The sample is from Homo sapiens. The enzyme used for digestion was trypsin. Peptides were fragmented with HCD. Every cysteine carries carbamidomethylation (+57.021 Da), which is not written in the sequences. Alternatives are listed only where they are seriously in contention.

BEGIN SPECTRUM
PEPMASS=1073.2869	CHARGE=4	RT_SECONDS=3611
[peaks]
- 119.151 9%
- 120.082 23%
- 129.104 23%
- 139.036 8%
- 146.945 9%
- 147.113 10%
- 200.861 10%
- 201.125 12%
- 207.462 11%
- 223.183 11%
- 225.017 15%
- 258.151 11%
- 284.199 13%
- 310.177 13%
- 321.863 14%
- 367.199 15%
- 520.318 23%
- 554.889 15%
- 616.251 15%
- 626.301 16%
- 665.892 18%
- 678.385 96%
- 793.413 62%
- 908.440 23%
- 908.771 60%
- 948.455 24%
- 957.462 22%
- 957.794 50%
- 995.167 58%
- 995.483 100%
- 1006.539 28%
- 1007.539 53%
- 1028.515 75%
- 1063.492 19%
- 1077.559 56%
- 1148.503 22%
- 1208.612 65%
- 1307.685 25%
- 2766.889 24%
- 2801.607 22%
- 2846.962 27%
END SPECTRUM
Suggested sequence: ADKEGDYYVLNGSKMWISSAEHAGLFLVMANVDPTIGYK
ID confidence: very likely, 90%
Molecular formula: C194H293N47O59S2 | Mass error: +8.7 ppm | Protein: Short/branched chain specific acyl-CoA dehydrogenase, mitochondrial (ACADSB, P45954) | Protein positions: 192-230 | Organism: Homo sapiens | Measured neutral mass: 4289.118 Da | Residues whose order the peaks leave open: A1-D6, Y7-L25, N31-V32, P34-I36
Explained peaks: {"imm F": 120.082, "y1-H2O": 129.104, "y1": 147.113, "int(IS)": 201.125, "y2": 310.177, "y3": 367.199, "b6": 616.251, "y6": 678.385, "y7": 793.413, "b25^3+": 908.440, "b25^3+ M+1": 908.771, "b26^3+": 957.462, "b26^3+ M+1": 957.794, "b27^3+": 995.167, "y9": 1006.539, "y10": 1077.559, "y11": 1208.612, "y12": 1307.685}